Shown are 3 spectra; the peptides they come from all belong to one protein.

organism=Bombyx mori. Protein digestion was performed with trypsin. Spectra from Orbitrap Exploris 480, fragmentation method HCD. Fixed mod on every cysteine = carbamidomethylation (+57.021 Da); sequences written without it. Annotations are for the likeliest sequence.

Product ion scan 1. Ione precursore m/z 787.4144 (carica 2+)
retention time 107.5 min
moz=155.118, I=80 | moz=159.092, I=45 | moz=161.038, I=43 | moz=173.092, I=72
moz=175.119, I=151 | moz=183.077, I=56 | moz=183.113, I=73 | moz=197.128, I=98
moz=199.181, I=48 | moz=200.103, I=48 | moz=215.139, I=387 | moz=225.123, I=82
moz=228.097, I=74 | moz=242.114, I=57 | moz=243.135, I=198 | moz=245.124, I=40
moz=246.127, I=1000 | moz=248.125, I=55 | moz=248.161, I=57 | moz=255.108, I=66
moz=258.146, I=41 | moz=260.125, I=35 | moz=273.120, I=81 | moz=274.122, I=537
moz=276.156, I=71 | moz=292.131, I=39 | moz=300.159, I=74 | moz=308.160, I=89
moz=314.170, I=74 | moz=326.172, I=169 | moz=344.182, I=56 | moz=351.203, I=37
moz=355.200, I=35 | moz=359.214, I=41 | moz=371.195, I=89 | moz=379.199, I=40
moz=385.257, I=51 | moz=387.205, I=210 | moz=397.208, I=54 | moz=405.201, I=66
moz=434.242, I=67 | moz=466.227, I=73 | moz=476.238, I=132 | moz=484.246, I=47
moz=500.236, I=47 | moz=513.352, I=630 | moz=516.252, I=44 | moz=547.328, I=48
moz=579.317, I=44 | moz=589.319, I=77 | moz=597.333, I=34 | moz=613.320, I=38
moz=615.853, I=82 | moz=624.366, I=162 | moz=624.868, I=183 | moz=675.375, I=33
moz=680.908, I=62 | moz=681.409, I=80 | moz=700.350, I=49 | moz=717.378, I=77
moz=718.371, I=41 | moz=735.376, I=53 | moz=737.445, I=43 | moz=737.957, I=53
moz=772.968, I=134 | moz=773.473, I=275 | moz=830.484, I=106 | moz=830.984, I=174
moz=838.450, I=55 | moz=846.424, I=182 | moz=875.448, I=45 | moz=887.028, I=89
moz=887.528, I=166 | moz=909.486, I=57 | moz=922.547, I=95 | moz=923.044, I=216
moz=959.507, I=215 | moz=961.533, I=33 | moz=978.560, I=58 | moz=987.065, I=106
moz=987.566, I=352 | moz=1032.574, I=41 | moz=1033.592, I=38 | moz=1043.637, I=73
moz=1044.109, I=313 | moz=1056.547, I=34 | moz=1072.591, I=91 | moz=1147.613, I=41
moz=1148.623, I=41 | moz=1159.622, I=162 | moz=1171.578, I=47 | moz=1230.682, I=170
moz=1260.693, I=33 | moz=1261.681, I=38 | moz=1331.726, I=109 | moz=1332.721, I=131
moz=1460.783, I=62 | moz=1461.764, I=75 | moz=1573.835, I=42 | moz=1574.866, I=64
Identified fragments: y2 +EK (276.156) | y3 +E (405.201) | y4 +A (476.238) | y5 +L (589.319) | y6 +Q (717.378) | y7 +E (846.424) | y8 +L (959.507) | y9 +L (1072.591) | y10 +S (1159.622) | b2 +EL (243.135) | b3 +T (344.182) | y2-H2O (258.146) | y6-NH3 (700.350) | b2-H2O (225.123) | b3-H2O (326.172) | b4-H2O (397.208) | b5-H2O (484.246) | a2 (215.139) | parent (1573.835) | internal-TAS-H2O (242.114) | internal-TAS (260.125) | internal-LAE (314.170) | internal-LEQ (371.195)
Call: ELTASLLEQLAEEK
Match confidence: 90%
Apparently also in the isolation window: CLIEALDAILPPARPTDKPLR (3+, m/z 787.11): y1 (175.119) | b2 (274.122) | y3 (385.257) | b3 (387.205) | y4 (513.352) | b4 (516.252)

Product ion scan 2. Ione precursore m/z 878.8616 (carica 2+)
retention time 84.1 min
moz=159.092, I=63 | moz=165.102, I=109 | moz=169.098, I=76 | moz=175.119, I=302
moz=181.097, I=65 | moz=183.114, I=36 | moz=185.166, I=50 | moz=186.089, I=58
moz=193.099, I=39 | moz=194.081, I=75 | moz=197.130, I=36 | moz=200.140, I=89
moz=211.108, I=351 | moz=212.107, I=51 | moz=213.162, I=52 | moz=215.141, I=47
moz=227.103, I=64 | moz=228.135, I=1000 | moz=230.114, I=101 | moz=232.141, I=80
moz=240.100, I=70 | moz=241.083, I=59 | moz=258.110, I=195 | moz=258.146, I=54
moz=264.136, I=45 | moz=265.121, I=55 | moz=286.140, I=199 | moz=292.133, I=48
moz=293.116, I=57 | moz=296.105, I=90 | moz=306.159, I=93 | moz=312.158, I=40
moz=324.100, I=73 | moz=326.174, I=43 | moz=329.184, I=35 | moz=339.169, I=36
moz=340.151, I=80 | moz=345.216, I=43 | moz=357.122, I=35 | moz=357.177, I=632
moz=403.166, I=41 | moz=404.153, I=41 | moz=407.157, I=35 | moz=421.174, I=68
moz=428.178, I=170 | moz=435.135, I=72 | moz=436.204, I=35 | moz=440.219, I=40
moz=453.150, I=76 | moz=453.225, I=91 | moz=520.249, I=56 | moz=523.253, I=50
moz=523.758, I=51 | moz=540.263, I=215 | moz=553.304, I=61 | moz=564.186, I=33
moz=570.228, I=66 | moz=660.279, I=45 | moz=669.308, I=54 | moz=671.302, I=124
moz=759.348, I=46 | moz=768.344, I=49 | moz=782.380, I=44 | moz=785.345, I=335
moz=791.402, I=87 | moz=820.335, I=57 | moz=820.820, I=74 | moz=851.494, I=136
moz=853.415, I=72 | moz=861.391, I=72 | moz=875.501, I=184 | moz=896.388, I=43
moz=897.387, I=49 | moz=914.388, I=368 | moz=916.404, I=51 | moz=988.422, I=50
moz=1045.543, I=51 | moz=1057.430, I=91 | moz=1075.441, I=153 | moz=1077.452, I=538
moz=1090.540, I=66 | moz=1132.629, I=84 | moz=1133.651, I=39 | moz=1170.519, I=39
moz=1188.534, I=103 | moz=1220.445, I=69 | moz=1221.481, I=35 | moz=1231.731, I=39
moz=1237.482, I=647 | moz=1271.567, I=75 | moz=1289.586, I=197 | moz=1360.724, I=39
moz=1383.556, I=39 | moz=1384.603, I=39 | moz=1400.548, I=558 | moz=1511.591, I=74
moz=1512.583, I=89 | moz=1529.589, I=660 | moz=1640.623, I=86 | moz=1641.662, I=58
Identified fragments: y1 +R (175.119) | y2 +M (306.159) | y3 +F (453.225) | y4 +S (540.263) | y5 +M (671.302) | y6 +N (785.345) | y7 +E (914.388) | y8 +Y (1077.452) | y9 +C (1237.482) | y10 +Y (1400.548) | y11 +E (1529.589) | b2 +VQ (228.135) | b3 +E (357.177) | y3-NH3 (436.204) | y11-H2O (1511.591) | y12-NH3 (1640.623) | y12-NH3 2+ (820.820) | b2-NH3 (211.108) | b3-H2O (339.169) | b3-NH3 (340.151) | a2 (200.140) | a3 (329.184) | internal-QE-CO (230.114) | internal-QE-H2O (240.100) | internal-QE (258.110) | internal-EY-CO (265.121) | internal-EY (293.116) | internal-YC-CO (296.105) | internal-YC (324.100) | internal-YEN (407.157) | internal-QEY (421.174) | y11-H2O iso1 (1512.583)
Call: VQEYCYENMSFMR
Match confidence: 99%

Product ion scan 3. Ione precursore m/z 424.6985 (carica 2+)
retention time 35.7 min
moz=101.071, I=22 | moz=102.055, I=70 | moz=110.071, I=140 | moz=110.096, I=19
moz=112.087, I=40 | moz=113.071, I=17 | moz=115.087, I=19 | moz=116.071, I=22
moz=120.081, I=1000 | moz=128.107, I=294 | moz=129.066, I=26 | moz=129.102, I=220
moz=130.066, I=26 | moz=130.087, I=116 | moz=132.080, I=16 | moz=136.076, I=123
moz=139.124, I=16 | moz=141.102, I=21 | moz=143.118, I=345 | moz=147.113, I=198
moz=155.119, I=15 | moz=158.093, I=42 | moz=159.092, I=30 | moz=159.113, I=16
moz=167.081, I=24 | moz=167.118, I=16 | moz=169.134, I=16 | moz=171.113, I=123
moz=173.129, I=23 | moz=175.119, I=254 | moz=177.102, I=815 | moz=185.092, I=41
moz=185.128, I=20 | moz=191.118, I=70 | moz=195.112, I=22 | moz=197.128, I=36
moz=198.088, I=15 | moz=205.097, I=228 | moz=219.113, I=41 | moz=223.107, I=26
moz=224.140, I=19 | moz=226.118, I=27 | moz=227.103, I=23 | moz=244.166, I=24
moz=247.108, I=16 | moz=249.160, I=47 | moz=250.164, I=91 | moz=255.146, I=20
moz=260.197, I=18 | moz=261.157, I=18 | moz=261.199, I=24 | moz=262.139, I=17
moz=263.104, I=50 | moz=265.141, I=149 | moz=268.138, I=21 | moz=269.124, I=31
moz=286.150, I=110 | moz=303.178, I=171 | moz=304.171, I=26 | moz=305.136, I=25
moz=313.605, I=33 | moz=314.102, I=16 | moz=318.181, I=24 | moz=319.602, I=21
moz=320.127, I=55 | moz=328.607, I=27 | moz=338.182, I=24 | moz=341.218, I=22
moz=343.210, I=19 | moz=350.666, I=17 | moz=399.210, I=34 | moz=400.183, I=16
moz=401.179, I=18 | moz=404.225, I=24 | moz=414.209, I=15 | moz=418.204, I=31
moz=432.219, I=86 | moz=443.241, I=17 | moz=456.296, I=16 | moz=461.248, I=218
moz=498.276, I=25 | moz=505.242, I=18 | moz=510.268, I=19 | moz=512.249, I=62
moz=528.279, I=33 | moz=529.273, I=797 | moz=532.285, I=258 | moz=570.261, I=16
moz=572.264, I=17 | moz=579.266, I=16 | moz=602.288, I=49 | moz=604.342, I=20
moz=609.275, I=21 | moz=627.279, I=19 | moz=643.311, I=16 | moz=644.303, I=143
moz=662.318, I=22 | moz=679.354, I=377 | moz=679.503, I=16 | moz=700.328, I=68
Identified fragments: y1 +R (175.119) | y2 +Q (303.178) | y3 +E (432.219) | y4 +P (529.273) | y4 2+ (265.141) | y5 +D (644.303) | b2 +GF (205.097) | b3 +D (320.127) | y1-NH3 (158.093) | y2-NH3 (286.150) | y3-H2O (414.209) | y4-NH3 (512.249) | y5-NH3 (627.279) | a2 (177.102) | internal-PE (227.103) | internal-FD (263.104) | imm(Q) (101.071) | imm(E) (102.055) | imm(R-NH3) (112.087) | imm(F) (120.081)
Call: GFDPEQR
Match confidence: 98%

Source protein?
Eukaryotic initiation factor 5C (778502, A0FDQ2).

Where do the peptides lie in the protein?
GFDPEQR (142-148), ELTASLLEQLAEEK (257-270), VQEYCYENMSFMR (346-358).

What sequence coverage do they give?
8% of the sequence (34 out of 419 residues).